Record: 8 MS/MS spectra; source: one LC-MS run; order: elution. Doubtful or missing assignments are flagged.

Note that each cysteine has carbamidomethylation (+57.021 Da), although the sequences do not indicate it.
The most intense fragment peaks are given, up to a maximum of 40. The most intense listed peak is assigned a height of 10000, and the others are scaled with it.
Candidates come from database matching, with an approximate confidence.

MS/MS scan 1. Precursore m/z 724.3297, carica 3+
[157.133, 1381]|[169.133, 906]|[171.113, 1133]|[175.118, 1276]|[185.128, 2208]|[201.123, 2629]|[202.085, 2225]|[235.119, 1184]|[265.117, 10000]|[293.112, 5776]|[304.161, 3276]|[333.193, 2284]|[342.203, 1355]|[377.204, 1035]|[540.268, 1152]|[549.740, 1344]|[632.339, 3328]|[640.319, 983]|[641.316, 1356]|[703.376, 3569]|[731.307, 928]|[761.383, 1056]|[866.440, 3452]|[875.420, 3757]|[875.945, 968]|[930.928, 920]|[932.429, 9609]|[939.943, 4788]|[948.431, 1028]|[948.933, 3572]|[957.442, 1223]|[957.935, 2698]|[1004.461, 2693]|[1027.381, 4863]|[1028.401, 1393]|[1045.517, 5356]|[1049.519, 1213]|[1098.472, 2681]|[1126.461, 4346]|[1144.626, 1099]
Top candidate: YEEDNSPLGVIGSFTYTEK, carrying a sodium ion in place of a proton (+21.982 Da) at an undetermined site [90%]
From protein: Outer membrane protein X (ompX, P0A919); Location: 53-71; Neutral mass: 2169.967 Da
Peaks accounted for:
[157.133, 1381] [none]|[169.133, 906] [none]|[171.113, 1133] [internal-LG]|[175.118, 1276] [none]|[185.128, 2208] [none]|[201.123, 2629] [none]|[202.085, 2225] [none]|[235.119, 1184] [none]|[265.117, 10000] [a2]|[293.112, 5776] [b2]|[304.161, 3276] [none]|[333.193, 2284] [none]|[342.203, 1355] [none]|[377.204, 1035] [y3]|[540.268, 1152] [y4]|[549.740, 1344] [none]|[632.339, 3328] [none]|[640.319, 983] [none]|[641.316, 1356] [y5]|[703.376, 3569] [none]|[731.307, 928] [none]|[761.383, 1056] [none]|[866.440, 3452] [none]|[875.420, 3757] [y7]|[875.945, 968] [none]|[930.928, 920] [y17-H2O++]|[932.429, 9609] [y8]|[939.943, 4788] [y17++]|[948.431, 1028] [none]|[948.933, 3572] [none]|[957.442, 1223] [none]|[957.935, 2698] [none]|[1004.461, 2693] [y18++]|[1027.381, 4863] [b9]|[1028.401, 1393] [none]|[1045.517, 5356] [y9]|[1049.519, 1213] [none]|[1098.472, 2681] [a10]|[1126.461, 4346] [b10]|[1144.626, 1099] [none]

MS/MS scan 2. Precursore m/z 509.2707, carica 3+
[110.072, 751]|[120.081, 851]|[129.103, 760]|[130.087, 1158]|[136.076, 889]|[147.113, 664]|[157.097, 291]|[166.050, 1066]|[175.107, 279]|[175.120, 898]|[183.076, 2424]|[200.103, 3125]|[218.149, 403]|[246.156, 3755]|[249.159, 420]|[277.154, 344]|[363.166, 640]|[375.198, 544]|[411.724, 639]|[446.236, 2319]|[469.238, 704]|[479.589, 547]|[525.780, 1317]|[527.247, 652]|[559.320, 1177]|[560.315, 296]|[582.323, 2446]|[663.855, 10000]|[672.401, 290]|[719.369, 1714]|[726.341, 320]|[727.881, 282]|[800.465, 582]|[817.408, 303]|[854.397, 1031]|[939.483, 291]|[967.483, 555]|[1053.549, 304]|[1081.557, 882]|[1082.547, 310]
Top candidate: AQYLIDQLLAEAR, carrying a sodium ion in place of a proton (+21.982 Da) at an undetermined site [90%]
From protein: Pyruvate dehydrogenase E1 component (aceE, P0AFG9); Location: 33-45; Neutral mass: 1524.790 Da
Peaks accounted for:
[110.072, 751] [none]|[120.081, 851] [none]|[129.103, 760] [none]|[130.087, 1158] [none]|[136.076, 889] [immonium Y]|[147.113, 664] [none]|[157.097, 291] [none]|[166.050, 1066] [none]|[175.107, 279] [none]|[175.120, 898] [y1]|[183.076, 2424] [b2-NH3]|[200.103, 3125] [b2]|[218.149, 403] [none]|[246.156, 3755] [y2]|[249.159, 420] [internal-YL-CO]|[277.154, 344] [internal-YL]|[363.166, 640] [b3]|[375.198, 544] [y3]|[411.724, 639] [none]|[446.236, 2319] [y4]|[469.238, 704] [y8++]|[479.589, 547] [none]|[525.780, 1317] [y9++]|[527.247, 652] [internal-YLID(+21.98)]|[559.320, 1177] [y5]|[560.315, 296] [none]|[582.323, 2446] [y10++]|[663.855, 10000] [y11++]|[672.401, 290] [y6]|[719.369, 1714] [y12-NH3++]|[726.341, 320] [b6]|[727.881, 282] [y12++]|[800.465, 582] [y7]|[817.408, 303] [none]|[854.397, 1031] [b7]|[939.483, 291] [none]|[967.483, 555] [b8]|[1053.549, 304] [none]|[1081.557, 882] [none]|[1082.547, 310] [none]

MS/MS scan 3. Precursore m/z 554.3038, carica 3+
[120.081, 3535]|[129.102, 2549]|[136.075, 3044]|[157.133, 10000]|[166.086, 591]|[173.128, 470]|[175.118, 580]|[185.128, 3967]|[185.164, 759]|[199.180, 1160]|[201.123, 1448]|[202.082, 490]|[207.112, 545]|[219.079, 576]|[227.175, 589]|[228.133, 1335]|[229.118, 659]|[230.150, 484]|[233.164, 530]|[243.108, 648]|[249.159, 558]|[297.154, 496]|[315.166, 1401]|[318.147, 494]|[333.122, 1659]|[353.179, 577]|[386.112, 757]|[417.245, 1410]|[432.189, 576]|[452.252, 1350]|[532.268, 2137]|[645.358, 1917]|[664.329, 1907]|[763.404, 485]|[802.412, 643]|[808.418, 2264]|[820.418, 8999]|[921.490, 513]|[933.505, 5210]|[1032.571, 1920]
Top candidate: GANLVN(+0.98)GLLYIDLER [85%]; or GANLVNGLLYIDLER with an M+1 precursor [5%]
Deamidation and a 13C precursor both add about 1 Da.
Modified residues: deamidation on N6; Elemental formula: C74H121N19O24; Bond coverage: 6 of 14; From protein: Small heat shock protein IbpA (ibpA, P0C055); Location: 109-123; Neutral mass: 1659.890 Da
Peaks accounted for (best match):
[120.081, 3535] [none]|[129.102, 2549] [none]|[136.075, 3044] [immonium Y]|[157.133, 10000] [none]|[166.086, 591] [none]|[173.128, 470] [none]|[175.118, 580] [y1]|[185.128, 3967] [none]|[185.164, 759] [none]|[199.180, 1160] [none]|[201.123, 1448] [none]|[202.082, 490] [none]|[207.112, 545] [none]|[219.079, 576] [none]|[227.175, 589] [none]|[228.133, 1335] [none]|[229.118, 659] [none]|[230.150, 484] [none]|[233.164, 530] [none]|[243.108, 648] [b3]|[249.159, 558] [none]|[297.154, 496] [none]|[315.166, 1401] [none]|[318.147, 494] [none]|[333.122, 1659] [none]|[353.179, 577] [none]|[386.112, 757] [none]|[417.245, 1410] [y3]|[432.189, 576] [none]|[452.252, 1350] [y7-H2O++]|[532.268, 2137] [y4]|[645.358, 1917] [y5]|[664.329, 1907] [none]|[763.404, 485] [none]|[802.412, 643] [none]|[808.418, 2264] [y6]|[820.418, 8999] [none]|[921.490, 513] [none]|[933.505, 5210] [none]|[1032.571, 1920] [none]

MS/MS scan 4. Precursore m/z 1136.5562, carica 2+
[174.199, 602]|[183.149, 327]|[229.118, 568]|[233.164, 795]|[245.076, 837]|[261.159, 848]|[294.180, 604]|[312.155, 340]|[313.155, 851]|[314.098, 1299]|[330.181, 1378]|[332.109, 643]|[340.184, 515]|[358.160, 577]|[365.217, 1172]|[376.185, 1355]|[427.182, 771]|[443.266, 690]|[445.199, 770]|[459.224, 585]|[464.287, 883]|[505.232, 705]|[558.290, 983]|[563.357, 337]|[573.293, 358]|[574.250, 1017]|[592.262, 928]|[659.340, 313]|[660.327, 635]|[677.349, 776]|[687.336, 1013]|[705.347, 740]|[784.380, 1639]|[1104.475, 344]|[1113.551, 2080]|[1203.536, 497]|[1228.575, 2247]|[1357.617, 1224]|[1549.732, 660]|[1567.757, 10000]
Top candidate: FLDESLPLEN(+0.98)GSYQDVVAFK [99%]
Modified residues: deamidation on N10; Elemental formula: C104H154N22O35; Bond coverage: 12 of 19; From protein: Malate synthase G (glcB, P37330); Location: 173-192; Neutral mass: 2271.098 Da
Peaks accounted for:
[174.199, 602] [none]|[183.149, 327] [none]|[229.118, 568] [internal-LD]|[233.164, 795] [a2]|[245.076, 837] [internal-DE]|[261.159, 848] [b2]|[294.180, 604] [y2]|[312.155, 340] [none]|[313.155, 851] [none]|[314.098, 1299] [internal-DES-H2O]|[330.181, 1378] [none]|[332.109, 643] [internal-DES]|[340.184, 515] [internal-PLE]|[358.160, 577] [internal-LDE]|[365.217, 1172] [y3]|[376.185, 1355] [b3]|[427.182, 771] [none]|[443.266, 690] [none]|[445.199, 770] [none]|[459.224, 585] [none]|[464.287, 883] [y4]|[505.232, 705] [b4]|[558.290, 983] [none]|[563.357, 337] [y5]|[573.293, 358] [none]|[574.250, 1017] [b5-H2O]|[592.262, 928] [b5]|[659.340, 313] [none]|[660.327, 635] [none]|[677.349, 776] [a6]|[687.336, 1013] [b6-H2O]|[705.347, 740] [b6]|[784.380, 1639] [y14++]|[1104.475, 344] [none]|[1113.551, 2080] [y10]|[1203.536, 497] [none]|[1228.575, 2247] [y11]|[1357.617, 1224] [y12]|[1549.732, 660] [y14-H2O]|[1567.757, 10000] [y14]

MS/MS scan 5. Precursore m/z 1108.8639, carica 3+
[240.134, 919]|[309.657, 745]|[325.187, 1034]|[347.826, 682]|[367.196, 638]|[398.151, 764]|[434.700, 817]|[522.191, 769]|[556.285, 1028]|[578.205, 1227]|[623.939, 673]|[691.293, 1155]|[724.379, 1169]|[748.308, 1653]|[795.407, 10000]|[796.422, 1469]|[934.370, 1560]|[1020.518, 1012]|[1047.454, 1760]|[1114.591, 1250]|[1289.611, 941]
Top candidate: RAAGEAPAAPQVTAEDASASLAELLN(+0.98)AGLGGSDNE [80%]
Neutral mass: 3323.570 Da
Peaks accounted for:
[240.134, 919] [internal-APA]|[309.657, 745] [none]|[325.187, 1034] [internal-PQV]|[347.826, 682] [none]|[367.196, 638] [none]|[398.151, 764] [none]|[434.700, 817] [none]|[522.191, 769] [none]|[556.285, 1028] [b6]|[578.205, 1227] [y6]|[623.939, 673] [none]|[691.293, 1155] [y7]|[724.379, 1169] [b8]|[748.308, 1653] [y8]|[795.407, 10000] [b9]|[796.422, 1469] [none]|[934.370, 1560] [y10]|[1020.518, 1012] [b11]|[1047.454, 1760] [y11]|[1114.591, 1250] [none]|[1289.611, 941] [none]

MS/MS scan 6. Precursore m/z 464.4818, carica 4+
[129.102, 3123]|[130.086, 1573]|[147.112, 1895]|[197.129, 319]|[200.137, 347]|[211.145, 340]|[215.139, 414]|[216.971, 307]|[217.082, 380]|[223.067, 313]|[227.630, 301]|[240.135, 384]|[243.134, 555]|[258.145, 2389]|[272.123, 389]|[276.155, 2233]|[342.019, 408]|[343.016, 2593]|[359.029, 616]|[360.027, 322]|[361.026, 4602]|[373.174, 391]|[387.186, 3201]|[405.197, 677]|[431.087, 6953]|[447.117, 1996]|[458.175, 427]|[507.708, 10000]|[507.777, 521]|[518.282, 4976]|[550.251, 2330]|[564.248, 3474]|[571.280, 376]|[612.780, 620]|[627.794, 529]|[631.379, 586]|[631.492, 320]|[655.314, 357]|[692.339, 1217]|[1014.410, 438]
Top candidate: VGDTVIEFDLPLLEEK with a calcium ion in place of two protons (+37.947 Da); the site is not settled [90%]
From protein: PTS system glucose-specific EIIA component (crr, P69783); Location: 116-131; Neutral mass: 1853.898 Da
Peaks accounted for:
[129.102, 3123] [a2]|[130.086, 1573] [y1-NH3]|[147.112, 1895] [y1]|[197.129, 319] [none]|[200.137, 347] [none]|[211.145, 340] [none]|[215.139, 414] [none]|[216.971, 307] [none]|[217.082, 380] [none]|[223.067, 313] [none]|[227.630, 301] [none]|[240.135, 384] [none]|[243.134, 555] [none]|[258.145, 2389] [y2-H2O]|[272.123, 389] [b3]|[276.155, 2233] [y2]|[342.019, 408] [none]|[343.016, 2593] [none]|[359.029, 616] [none]|[360.027, 322] [none]|[361.026, 4602] [none]|[373.174, 391] [b4]|[387.186, 3201] [y3-H2O]|[405.197, 677] [y3]|[431.087, 6953] [none]|[447.117, 1996] [none]|[458.175, 427] [none]|[507.708, 10000] [none]|[507.777, 521] [none]|[518.282, 4976] [y4]|[550.251, 2330] [none]|[564.248, 3474] [none]|[571.280, 376] [y9++]|[612.780, 620] [none]|[627.794, 529] [none]|[631.379, 586] [none]|[631.492, 320] [none]|[655.314, 357] [none]|[692.339, 1217] [y11++]|[1014.410, 438] [b9]

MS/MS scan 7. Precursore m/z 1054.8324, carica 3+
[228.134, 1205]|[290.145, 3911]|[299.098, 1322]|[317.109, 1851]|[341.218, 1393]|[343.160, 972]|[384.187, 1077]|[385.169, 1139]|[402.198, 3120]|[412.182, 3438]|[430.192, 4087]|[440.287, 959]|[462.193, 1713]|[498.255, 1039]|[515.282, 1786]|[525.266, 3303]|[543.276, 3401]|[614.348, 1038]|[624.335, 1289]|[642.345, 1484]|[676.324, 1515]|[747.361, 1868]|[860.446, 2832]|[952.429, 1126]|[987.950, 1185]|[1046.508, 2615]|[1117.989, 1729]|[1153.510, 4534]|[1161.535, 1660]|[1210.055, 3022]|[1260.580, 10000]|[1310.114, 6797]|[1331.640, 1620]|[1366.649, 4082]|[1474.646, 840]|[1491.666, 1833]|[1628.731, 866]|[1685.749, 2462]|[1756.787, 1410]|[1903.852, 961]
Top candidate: SDGGLLVTLAEMAFAGHCGIDADIATLGDDR with an M+1 precursor [99%]
Modified residues: only the fixed ones; Elemental formula: C133H213N37O48S2; Bond coverage: 21 of 30; From protein: Phosphoribosylformylglycinamidine synthase (purL, Q8XA46); Location: 886-916; Neutral mass: 3161.475 Da (M+1 peak)
Peaks accounted for:
[228.134, 1205] [internal-GGL]|[290.145, 3911] [y2]|[299.098, 1322] [b4-H2O]|[317.109, 1851] [b4]|[341.218, 1393] [internal-GGLL]|[343.160, 972] [internal-DGGL]|[384.187, 1077] [none]|[385.169, 1139] [none]|[402.198, 3120] [a5]|[412.182, 3438] [b5-H2O]|[430.192, 4087] [b5]|[440.287, 959] [none]|[462.193, 1713] [y4]|[498.255, 1039] [none]|[515.282, 1786] [a6]|[525.266, 3303] [b6-H2O]|[543.276, 3401] [b6]|[614.348, 1038] [a7]|[624.335, 1289] [b7-H2O]|[642.345, 1484] [b7]|[676.324, 1515] [y6]|[747.361, 1868] [y7]|[860.446, 2832] [y8]|[952.429, 1126] [y18++]|[987.950, 1185] [y19++]|[1046.508, 2615] [y10]|[1117.989, 1729] [y21++]|[1153.510, 4534] [y22++]|[1161.535, 1660] [y11]|[1210.055, 3022] [y23++]|[1260.580, 10000] [y24++]|[1310.114, 6797] [y25++]|[1331.640, 1620] [y13]|[1366.649, 4082] [y26++]|[1474.646, 840] [y14-NH3]|[1491.666, 1833] [y14]|[1628.731, 866] [y15]|[1685.749, 2462] [y16]|[1756.787, 1410] [y17]|[1903.852, 961] [y18]

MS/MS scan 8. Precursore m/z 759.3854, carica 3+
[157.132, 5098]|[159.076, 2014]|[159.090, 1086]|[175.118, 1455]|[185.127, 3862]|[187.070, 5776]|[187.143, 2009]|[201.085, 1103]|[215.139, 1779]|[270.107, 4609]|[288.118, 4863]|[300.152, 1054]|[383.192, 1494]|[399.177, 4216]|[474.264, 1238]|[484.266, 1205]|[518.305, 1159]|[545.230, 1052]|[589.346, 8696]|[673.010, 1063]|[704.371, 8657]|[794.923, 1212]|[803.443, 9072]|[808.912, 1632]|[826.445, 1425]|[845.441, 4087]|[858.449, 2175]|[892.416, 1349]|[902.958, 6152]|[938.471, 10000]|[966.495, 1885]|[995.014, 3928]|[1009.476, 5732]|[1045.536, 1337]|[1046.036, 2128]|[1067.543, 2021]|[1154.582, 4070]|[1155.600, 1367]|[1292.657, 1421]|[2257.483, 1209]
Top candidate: no reliable match
Neutral mass: 2275.134 Da

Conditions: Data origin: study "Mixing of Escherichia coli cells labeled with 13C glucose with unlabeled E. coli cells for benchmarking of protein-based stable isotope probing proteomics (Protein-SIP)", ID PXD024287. The origin of the sample is Escherichia coli. Sample conditions: strain: K-12; material: cell pellet; medium: M9 minimal medium with glucose. Peptides were generated by digestion with trypsin. Setup: Q Exactive Plus, HCD.